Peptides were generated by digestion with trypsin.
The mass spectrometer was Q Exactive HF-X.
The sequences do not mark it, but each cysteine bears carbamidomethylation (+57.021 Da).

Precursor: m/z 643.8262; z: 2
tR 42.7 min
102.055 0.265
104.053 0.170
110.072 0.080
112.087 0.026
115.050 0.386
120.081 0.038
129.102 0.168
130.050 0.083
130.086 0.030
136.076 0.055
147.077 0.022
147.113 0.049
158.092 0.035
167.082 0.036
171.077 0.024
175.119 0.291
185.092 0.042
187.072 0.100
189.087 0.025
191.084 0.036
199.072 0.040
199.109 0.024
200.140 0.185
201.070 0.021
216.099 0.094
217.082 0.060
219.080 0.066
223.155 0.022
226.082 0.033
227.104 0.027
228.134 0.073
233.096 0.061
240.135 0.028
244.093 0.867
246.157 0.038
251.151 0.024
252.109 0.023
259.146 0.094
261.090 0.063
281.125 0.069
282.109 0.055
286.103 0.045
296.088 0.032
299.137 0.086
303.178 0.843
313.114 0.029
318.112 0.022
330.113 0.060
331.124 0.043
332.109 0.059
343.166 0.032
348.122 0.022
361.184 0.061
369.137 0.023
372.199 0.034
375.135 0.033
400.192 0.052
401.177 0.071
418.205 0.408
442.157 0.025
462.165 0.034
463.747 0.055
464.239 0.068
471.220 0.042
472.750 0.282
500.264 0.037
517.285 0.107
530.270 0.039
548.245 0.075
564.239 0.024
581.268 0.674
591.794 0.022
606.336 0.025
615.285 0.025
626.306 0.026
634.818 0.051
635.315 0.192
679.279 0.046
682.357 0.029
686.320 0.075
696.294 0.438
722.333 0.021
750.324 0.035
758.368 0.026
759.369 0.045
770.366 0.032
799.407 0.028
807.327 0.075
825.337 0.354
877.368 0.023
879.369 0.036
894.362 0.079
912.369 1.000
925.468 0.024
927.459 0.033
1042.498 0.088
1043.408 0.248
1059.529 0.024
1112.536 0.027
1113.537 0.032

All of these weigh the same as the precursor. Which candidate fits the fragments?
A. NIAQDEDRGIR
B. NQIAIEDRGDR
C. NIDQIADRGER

NIDQIADRGER, labeled C.

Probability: 99%
What each peak is:
- imm. E, 102.055
- imm. R-NH3, 112.087
- y1-NH3, 158.092
- y1, 175.119
- a2, 200.140
- b2, 228.134
- b3, 343.166
- y3, 361.184
- b8^2+, 463.747
- y8-NH3^2+, 464.239
- b4, 471.220
- y8^2+, 472.750
- y4-NH3, 500.264
- y4, 517.285
- y9^2+, 530.270
- y5-NH3, 615.285
- precursor-H2O^2+, 634.818
- precursor-NH3^2+, 635.315
- y6-NH3, 686.320
- b7, 770.366
- y7-NH3, 799.407
- y8-NH3, 927.459
- y9-NH3, 1042.498
- y9, 1059.529
- b10, 1112.536
- b10 isotope, 1113.537